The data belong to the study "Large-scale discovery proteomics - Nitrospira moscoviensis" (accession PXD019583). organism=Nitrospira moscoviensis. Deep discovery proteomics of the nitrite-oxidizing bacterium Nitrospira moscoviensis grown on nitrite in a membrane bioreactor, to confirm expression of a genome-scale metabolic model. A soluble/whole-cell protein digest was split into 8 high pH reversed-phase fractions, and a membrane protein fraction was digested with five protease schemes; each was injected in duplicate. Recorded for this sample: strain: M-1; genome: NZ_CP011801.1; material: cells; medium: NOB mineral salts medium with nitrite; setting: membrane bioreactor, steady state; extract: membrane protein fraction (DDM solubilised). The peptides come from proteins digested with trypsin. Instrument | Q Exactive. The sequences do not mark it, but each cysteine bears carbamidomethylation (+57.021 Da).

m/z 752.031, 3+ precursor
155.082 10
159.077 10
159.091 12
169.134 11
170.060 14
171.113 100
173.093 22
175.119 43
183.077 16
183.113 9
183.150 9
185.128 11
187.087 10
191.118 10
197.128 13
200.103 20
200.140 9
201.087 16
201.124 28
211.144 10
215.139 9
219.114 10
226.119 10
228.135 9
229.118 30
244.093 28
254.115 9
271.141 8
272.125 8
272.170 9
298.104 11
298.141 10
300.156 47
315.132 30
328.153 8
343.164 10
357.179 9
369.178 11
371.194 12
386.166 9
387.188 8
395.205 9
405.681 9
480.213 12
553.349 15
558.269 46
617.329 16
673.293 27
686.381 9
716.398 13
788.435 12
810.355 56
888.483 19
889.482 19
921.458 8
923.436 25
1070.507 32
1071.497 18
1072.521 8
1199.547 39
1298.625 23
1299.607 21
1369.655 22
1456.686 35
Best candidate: AVEAAQDLSAVEFIHDYYGR
ID confidence: high, 99%
Modified residues: none | Calculated monoisotopic mass: 2253.0702 Da | Explained intensity: 67% | Backbone bonds with an ion: 14 of 19 | Source protein: Mannosylglycerate hydrolase MGH1-like glycoside hydrolase domain-containing protein (NITMOv2_0996, A0A0K2G902) | Location: 234-253 | Organism: Nitrospira moscoviensis
Fragment assignments: 159.08 [int SA] | 171.11 [b2] | 173.09 [int EA-CO] | 175.12 [y1] | 183.08 [int EA-H2O] | 183.11 [int LS-H2O] | 200.10 [int AQ] | 201.09 [int EA] | 201.12 [int LS] | 229.12 [int VE] | 244.09 [int QD] | 254.12 [int EAA-H2O] | 271.14 [int AAQ] | 272.13 [int EAA] | 300.16 [b3] | 315.13 [int AQD] | 357.18 [int QDL] | 371.19 [b4] | 386.17 [int AAQD] | 387.19 [int DLSA] | 395.21 [y3] | 405.68 [y6++] | 558.27 [y4] | 673.29 [y5] | 810.36 [y6] | 923.44 [y7] | 1070.51 [y8] | 1199.55 [y9] | 1298.63 [y10] | 1369.66 [y11] | 1456.69 [y12]